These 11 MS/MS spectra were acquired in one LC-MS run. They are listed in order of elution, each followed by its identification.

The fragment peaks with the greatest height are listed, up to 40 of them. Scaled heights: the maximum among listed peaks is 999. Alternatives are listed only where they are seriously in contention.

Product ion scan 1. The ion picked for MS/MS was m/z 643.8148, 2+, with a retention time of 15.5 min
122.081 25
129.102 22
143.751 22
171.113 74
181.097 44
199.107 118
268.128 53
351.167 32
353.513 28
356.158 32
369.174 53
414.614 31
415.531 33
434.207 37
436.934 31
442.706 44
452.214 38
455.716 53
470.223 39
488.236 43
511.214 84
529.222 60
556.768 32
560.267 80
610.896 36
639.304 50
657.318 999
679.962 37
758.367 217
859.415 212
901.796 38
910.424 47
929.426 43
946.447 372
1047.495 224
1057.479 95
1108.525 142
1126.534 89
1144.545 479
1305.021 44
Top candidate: AAPTSTTPPSNDK (confident)
Precursor error: +0.0 ppm; Intensity explained: 74%
Peak identities: y5 560.27, y6 657.32, y7 758.37, y8 859.42, y9 946.45, y10 1047.50, y11 1144.55, y1-H2O 129.10, y6-H2O 639.30, y9-NH3 929.43, y11-H2O 1126.53, PT-CO internal 171.11, PT-H2O internal 181.10, PT internal 199.11, PTSTT internal 488.24, PPSND internal 511.21

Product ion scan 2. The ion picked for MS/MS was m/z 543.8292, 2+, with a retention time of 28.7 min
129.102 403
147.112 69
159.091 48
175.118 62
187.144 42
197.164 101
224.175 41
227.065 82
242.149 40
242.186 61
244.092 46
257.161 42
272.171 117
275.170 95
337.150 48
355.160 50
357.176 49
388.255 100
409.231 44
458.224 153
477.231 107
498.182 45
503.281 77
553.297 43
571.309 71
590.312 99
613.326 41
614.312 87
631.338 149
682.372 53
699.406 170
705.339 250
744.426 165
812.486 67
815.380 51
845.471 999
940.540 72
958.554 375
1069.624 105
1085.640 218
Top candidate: KITIQDIQK (confident)
Precursor error: -0.6 ppm; Intensity explained: 68%
Peak identities: y1 147.11, y2 275.17, y3 388.26, y4 503.28, y5 631.34, y6 744.43, y7 845.47, y8 958.55, b2 242.19, b6 699.41, b7 812.49, b8 940.54, y1-H2O 129.10, y2-H2O 257.16, y5-H2O 613.33, y5-NH3 614.31, b2-H2O 224.18, b6-NH3 682.37, IQ internal 242.15, QD internal 244.09, IQD internal 357.18, TIQD internal 458.22

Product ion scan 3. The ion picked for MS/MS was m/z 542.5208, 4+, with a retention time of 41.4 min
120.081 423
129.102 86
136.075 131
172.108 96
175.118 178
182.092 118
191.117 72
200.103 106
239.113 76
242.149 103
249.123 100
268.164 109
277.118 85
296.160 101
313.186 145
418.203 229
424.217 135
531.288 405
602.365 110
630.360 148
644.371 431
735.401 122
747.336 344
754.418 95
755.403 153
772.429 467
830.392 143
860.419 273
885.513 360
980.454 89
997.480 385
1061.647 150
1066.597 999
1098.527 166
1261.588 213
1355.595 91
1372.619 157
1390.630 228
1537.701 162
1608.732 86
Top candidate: YKGPIAFEYTHINNNTER (confident)
Precursor error: +2.2 ppm; Intensity explained: 40%
Peak identities: y1 175.12, y6 747.34, y7 860.42, y8 997.48, y9 1098.53, y10 1261.59, y11 1390.63, y12 1537.70, y13 1608.73, b6 630.36, y8-NH3 980.45, y11-H2O 1372.62, a6 602.37, GPI internal 268.16, imm F 120.08, imm Y 136.08

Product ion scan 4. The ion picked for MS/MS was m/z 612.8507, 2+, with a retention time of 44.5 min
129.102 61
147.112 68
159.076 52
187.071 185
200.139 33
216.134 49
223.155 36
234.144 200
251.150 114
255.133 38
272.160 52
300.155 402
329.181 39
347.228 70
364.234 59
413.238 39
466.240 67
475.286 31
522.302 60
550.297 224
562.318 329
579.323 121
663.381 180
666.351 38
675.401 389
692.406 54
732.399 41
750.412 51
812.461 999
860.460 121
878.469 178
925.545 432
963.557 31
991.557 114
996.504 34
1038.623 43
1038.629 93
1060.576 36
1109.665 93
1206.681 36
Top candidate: DALLHISQISK (confident)
Precursor error: -0.4 ppm; Intensity explained: 92%; Organism: Staphylococcus aureus
Peak identities: y1 147.11, y2 234.14, y3 347.23, y4 475.29, y5 562.32, y6 675.40, y7 812.46, y8 925.55, y9 1038.63, y10 1109.67, b2 187.07, b3 300.16, b4 413.24, b5 550.30, b6 663.38, b7 750.41, b8 878.47, b9 991.56, y1-H2O 129.10, y2-H2O 216.13, b7-H2O 732.40, b8-H2O 860.46, b10-H2O 1060.58, a2 159.08, a3 272.16, a5 522.30, a9 963.56, LH-CO internal 223.16, LH internal 251.15, ISQ internal 329.18, LLH internal 364.23, HISQ internal 466.24

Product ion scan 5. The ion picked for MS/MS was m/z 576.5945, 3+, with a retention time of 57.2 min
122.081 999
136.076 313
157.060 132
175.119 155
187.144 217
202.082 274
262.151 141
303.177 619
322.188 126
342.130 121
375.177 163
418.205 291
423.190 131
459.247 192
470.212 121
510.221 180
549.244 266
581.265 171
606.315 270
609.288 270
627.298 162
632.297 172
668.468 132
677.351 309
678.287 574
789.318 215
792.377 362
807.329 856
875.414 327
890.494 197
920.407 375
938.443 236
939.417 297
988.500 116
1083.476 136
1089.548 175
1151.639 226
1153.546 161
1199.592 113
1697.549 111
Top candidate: SNMNQTIM(+15.99)DAFHFR (confident)
Precursor error: +3.5 ppm; Intensity explained: 29%; Organism: Staphylococcus aureus
Peak identities: y1 175.12, y2 322.19, y3 459.25, y4 606.32, y5 677.35, y6 792.38, y7 939.42, y7++ 470.21, y9 1153.55, b2 202.08, y7-CH4SO 875.41, y8-CH4SO 988.50, y9-CH4SO 1089.55, y10-H2O++ 632.30
Another precursor seems to contribute: EETVSVYLEEMDQR (3+), giving y2 303.18, y3 418.21, y4 549.24, y5 678.29, y6 807.33, y8 1083.48

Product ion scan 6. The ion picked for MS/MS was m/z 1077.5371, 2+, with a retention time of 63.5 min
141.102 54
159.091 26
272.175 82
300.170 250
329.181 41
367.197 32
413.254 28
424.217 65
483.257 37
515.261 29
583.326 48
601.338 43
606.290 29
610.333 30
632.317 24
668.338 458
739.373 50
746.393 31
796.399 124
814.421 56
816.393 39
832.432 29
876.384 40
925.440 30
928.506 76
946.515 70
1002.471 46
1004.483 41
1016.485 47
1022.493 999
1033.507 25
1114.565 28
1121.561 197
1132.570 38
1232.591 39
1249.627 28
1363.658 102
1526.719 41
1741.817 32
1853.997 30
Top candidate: IWINTYNQVPEGAPFGGYK (confident)
Precursor error: +0.7 ppm; Intensity explained: 81%; Organism: Staphylococcus aureus
Peak identities: y3 367.20, y4 424.22, y6 668.34, y7 739.37, y8 796.40, y9 925.44, y10 1022.49, y11 1121.56, y12 1249.63, y13 1363.66, y14 1526.72, y16 1741.82, b2 300.17, b3 413.25, b8 1033.51, b9 1132.57, y10-H2O 1004.48, y12-NH3 1232.59, b5-H2O 610.33, b8-NH3 1016.49, b9-H2O 1114.57, a2 272.18, INT internal 329.18, WINT internal 515.26, imm W 159.09

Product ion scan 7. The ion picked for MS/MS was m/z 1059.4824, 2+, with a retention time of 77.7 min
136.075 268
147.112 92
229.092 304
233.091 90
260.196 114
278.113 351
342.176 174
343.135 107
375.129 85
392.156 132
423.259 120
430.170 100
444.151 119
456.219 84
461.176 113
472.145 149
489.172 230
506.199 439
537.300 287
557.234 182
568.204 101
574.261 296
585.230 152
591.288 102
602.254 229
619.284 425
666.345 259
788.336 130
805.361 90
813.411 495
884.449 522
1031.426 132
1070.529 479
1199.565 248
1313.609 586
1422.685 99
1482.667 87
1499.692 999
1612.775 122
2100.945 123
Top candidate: YNNNIWNEWAFENYIK (probable)
Precursor error: -6.6 ppm; Intensity explained: 85%; Organism: Staphylococcus aureus
Peak identities: y1 147.11, y2 260.20, y3 423.26, y4 537.30, y5 666.35, y6 813.41, y7 884.45, y8 1070.53, y9 1199.57, y10 1313.61, y11 1499.69, y12 1612.78, b2 278.11, b3 392.16, b4 506.20, b5 619.28, b6 805.36, y9-H2O++ 591.29, y11-NH3 1482.67, b3-NH3 375.13, b4-NH3 489.17, b5-NH3 602.25, b6-NH3 788.34, b8-NH3 1031.43, NN internal 229.09, NNI internal 342.18, NNN internal 343.14, WNE internal 430.17, NNNI internal 456.22, imm Y 136.08

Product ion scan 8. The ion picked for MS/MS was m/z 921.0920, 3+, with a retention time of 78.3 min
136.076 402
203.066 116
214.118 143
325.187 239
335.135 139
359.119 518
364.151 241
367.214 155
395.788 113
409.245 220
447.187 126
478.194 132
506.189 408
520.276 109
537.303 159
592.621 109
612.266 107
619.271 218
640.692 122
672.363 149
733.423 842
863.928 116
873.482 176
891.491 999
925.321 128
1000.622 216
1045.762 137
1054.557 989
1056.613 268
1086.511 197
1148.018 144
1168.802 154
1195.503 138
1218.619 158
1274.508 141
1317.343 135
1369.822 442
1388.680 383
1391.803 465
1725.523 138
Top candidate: DDQFIEYAEYVGNYYGTPVQYVK (probable)
Precursor error: -1.9 ppm; Intensity explained: 64%; Organism: Staphylococcus aureus
Peak identities: y3 409.25, y4 537.30, y6 733.42, y6++ 367.21, y8 891.49, y9 1054.56, y12 1388.68, b3 359.12, b4 506.19, b5 619.27, b10 1274.51, y4-NH3 520.28, y8-H2O 873.48, a2 203.07, a4 478.19, PVQ internal 325.19, GNY internal 335.14, EYA internal 364.15, imm Y 136.08

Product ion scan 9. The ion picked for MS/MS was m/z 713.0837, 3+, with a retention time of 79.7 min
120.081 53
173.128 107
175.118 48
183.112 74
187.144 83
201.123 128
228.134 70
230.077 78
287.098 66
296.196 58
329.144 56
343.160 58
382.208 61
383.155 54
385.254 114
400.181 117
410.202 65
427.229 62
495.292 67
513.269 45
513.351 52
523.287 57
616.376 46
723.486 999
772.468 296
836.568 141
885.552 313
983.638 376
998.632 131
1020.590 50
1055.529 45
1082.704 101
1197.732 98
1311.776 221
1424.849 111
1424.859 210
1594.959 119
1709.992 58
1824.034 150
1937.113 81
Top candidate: VTINDGIINDVFIPLKPLR (confident)
Precursor error: -0.7 ppm; Intensity explained: 72%
Peak identities: y1 175.12, y3 385.25, y4 513.35, y6 723.49, y7 836.57, y8 983.64, y9 1082.70, y10 1197.73, y11 1311.78, y12 1424.86, y14 1594.96, y15 1709.99, y16 1824.03, y17 1937.11, b2 201.12, b10 1055.53, b2-H2O 183.11, b3-H2O 296.20, a2 173.13, IN internal 228.13, ND internal 230.08, NDG internal 287.10, NDV internal 329.14, IND internal 343.16, INDG internal 400.18, imm F 120.08

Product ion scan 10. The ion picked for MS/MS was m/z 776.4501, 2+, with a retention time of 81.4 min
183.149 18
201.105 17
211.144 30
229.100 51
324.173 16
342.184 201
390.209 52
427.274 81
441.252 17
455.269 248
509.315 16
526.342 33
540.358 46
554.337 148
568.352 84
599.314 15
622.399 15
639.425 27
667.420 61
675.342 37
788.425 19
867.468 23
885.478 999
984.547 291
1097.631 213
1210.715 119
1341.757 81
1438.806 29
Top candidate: IPMLLVPLGLDQSR (confident)
Precursor error: +0.1 ppm; Intensity explained: 97%; Organism: Staphylococcus aureus
Peak identities: y3 390.21, y6 675.34, y7 788.43, y8 885.48, y9 984.55, y10 1097.63, y11 1210.72, y12 1341.76, y13 1438.81, b2 211.14, b3 342.18, b4 455.27, b5 568.35, b6 667.42, y8-H2O 867.47, b3-H2O 324.17, a2 183.15, a4 427.27, a5 540.36, a6 639.43, PM-CO internal 201.11, PM internal 229.10, PMLLV internal 554.34

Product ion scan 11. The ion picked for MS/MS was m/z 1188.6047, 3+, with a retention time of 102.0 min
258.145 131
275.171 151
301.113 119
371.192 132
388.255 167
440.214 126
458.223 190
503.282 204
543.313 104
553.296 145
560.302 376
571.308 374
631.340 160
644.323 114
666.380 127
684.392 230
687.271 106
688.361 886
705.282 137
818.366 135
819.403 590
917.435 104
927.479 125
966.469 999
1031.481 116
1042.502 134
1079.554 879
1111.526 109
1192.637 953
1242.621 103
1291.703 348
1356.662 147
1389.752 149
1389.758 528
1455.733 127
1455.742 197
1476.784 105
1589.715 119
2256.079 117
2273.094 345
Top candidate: IEGASLINEDSINVLEQFDNAVILFMGAGDIQK (confident)
Precursor error: +1.6 ppm; Intensity explained: 84%
Peak identities: y2 275.17, y3 388.26, y4 503.28, y5 560.30, y6 631.34, y7 688.36, y8 819.40, y9 966.47, y10 1079.55, y11 1192.64, y12 1291.70, y14 1476.78, b4 371.19, b5 458.22, b6 571.31, b7 684.39, b9 927.48, b10 1042.50, b12 1242.62, b13 1356.66, b14 1455.73, b21 2273.09, y2-NH3 258.15, b5-H2O 440.21, b6-H2O 553.30, b7-H2O 666.38, b11-H2O 1111.53, b21-NH3 2256.08, a6 543.31, DNA internal 301.11

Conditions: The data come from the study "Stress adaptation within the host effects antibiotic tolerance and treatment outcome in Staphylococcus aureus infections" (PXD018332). Species of origin: Staphylococcus aureus. The study asks how host-mediated stress (acidic pH, neutrophils, murine abscesses) and antibiotic treatment promote antibiotic-tolerant persisters in Staphylococcus aureus. Proteomics of insoluble protein fractions was used to link protein aggregation with dormancy and regrowth. Insoluble protein fraction digested with trypsin by microwave-assisted digestion (60°C, 30 min), dried, dissolved in 0.1% formic acid; nanoAcquity UPLC coupled to Q Exactive, HCD fragmentation. Sample conditions: extract: insoluble protein fraction, trypsin digest. Proteolysis was carried out with trypsin. Source instrument: Q Exactive.